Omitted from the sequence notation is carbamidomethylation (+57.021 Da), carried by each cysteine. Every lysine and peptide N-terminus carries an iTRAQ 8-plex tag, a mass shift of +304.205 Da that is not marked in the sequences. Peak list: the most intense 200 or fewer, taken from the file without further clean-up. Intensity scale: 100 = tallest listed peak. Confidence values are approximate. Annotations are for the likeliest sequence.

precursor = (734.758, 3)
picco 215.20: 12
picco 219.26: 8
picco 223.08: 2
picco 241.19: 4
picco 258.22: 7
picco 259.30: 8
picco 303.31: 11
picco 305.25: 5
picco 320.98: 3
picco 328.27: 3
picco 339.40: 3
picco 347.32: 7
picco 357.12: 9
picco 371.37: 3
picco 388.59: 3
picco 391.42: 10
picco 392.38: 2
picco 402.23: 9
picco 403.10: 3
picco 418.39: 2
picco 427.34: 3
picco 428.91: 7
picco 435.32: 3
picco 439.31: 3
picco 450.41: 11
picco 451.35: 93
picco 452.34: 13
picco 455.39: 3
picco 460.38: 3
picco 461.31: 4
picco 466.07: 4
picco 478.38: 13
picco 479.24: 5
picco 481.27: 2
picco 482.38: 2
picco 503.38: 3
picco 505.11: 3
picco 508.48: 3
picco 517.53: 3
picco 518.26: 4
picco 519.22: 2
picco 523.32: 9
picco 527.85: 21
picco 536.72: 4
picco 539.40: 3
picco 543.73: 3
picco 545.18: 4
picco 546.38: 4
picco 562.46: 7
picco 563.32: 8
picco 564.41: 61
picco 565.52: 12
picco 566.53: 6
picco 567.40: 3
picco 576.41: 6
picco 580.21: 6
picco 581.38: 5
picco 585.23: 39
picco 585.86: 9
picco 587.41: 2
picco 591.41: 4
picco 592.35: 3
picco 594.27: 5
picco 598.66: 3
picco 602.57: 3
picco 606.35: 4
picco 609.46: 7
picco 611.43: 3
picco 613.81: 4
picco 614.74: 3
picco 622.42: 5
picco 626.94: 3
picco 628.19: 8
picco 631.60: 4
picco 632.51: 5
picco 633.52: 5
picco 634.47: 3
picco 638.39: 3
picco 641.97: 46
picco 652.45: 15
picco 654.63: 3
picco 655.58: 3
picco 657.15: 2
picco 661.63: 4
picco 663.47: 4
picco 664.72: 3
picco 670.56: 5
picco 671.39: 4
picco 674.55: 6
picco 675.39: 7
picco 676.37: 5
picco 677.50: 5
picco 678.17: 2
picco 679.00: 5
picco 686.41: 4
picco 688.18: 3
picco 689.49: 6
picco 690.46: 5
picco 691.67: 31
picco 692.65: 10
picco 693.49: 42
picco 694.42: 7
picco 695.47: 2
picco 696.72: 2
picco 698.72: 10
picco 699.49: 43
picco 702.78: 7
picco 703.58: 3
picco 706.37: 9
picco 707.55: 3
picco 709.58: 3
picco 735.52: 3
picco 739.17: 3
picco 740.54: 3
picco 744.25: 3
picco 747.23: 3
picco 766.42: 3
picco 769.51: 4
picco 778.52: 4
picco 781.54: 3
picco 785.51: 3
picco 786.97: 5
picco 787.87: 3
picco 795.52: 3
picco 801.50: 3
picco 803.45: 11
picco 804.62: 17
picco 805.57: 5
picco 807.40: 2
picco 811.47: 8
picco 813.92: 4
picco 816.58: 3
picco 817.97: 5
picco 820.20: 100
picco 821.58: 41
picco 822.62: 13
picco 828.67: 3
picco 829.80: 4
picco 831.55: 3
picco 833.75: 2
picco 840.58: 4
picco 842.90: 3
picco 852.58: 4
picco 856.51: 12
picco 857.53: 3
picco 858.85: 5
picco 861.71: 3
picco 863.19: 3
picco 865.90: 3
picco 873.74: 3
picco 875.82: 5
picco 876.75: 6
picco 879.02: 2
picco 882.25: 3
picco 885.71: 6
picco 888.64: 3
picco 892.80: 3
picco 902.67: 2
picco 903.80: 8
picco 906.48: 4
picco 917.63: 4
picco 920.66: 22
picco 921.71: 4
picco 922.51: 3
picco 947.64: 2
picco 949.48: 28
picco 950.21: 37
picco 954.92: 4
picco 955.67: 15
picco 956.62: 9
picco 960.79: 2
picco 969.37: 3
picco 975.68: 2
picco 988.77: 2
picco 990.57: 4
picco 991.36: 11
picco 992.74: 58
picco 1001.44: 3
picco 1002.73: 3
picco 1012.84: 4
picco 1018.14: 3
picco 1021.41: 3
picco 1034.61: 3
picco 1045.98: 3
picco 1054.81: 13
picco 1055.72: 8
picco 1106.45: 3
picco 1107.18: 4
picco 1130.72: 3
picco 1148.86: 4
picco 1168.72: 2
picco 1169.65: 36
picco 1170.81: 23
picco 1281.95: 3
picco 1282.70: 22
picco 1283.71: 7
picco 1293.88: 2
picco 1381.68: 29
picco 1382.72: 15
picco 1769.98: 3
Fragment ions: [(451.35, "y1"), (564.41, "y2"), (693.49, "y3"), (821.58, "y4"), (920.66, "y5"), (539.40, "b2"), (652.45, "b3"), (856.51, "b5"), (955.67, "b6"), (478.38, "b6++"), (527.85, "b7++"), (1169.65, "b8"), (585.23, "b8++"), (1282.70, "b9"), (641.97, "b9++"), (1381.68, "b10"), (691.67, "b10++"), (820.20, "b12++"), (803.45, "y4-H2O"), (452.34, "y1 isotope"), (565.52, "y2 isotope"), (694.42, "y3 isotope"), (822.62, "y4 isotope"), (857.53, "b5 isotope"), (921.71, "y5 isotope"), (956.62, "b6 isotope"), (1170.81, "b8 isotope"), (1283.71, "b9 isotope"), (1382.72, "b10 isotope")]
First choice: SFLGM(ox)VVDIVQELK (99%)
Formula: C86[13C]14H168N22[15N]2O28S; Calculated monoisotopic mass: 2201.2591 Da; Matched intensity: 46%; Protein: Pyridoxal kinase (Pdxk, O35331); Protein positions: 89-102; Neutral mass: 2201.252 Da; Residues the ladder does not order: S1-F2, G4-M5

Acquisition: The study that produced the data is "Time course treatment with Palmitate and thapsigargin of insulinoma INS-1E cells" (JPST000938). Sample source (organism): Rattus rattus. Experimental condition: material: INS-1E insulinoma cells; strain: INS-1E. Proteolysis was carried out with trypsin. How were the spectra acquired? On LTQ Orbitrap Velos, using CID. Fragment m/z values are accurate only to about 0.5.